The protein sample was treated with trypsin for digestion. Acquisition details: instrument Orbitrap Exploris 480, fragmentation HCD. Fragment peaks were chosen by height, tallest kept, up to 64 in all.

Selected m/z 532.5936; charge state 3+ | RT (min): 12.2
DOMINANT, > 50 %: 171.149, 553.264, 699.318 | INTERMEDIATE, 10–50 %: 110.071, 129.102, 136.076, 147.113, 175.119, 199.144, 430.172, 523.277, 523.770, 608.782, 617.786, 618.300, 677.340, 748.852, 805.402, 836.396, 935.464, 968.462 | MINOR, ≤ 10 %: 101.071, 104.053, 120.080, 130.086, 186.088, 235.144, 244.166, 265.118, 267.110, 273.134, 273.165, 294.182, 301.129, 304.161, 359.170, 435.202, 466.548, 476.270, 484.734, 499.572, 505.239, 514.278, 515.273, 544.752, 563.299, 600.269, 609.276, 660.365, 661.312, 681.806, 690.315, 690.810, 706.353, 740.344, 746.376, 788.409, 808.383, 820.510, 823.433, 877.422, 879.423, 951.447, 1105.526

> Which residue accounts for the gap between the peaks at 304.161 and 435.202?
That is a gap of 131.041, so it matches methionine (M) (residue mass 131.040).

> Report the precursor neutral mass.
Result 1594.759 Da; calc: (m/z − 1.00728) × 3.

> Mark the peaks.
- 175.119: y1 +R
- 304.161: y2 +E
- 435.202: y3 +M
- 563.299: y4 +K
- 677.340: y5 +N
- 805.402: y6 +Q
- 968.462: y7 +Y
- 484.734: y7^2+
- 1105.526: y8 +H
- 553.264: y8^2+
- 617.786: y9^2+ +E
- 699.318: y10^2+ +Y
- 466.548: y10^3+
- 748.852: y11^2+ +V
- 499.572: y11^3+
- 199.144: b2 +VV
- 544.752: y8-NH3^2+
- 608.782: y9-H2O^2+
- 609.276: y9-NH3^2+
- 690.315: y10-H2O^2+
- 690.810: y10-NH3^2+
- 740.344: y11-NH3^2+
- 171.149: a2
- 267.110: internal EH
- 273.134: internal HY-CO
- 301.129: internal HY
- 430.172: internal YEH
- 101.071: imm(Q)
- 104.053: imm(M)
- 110.071: imm(H)
- 136.076: imm(Y)

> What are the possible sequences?
  VVYEHYQNKMER (0.99)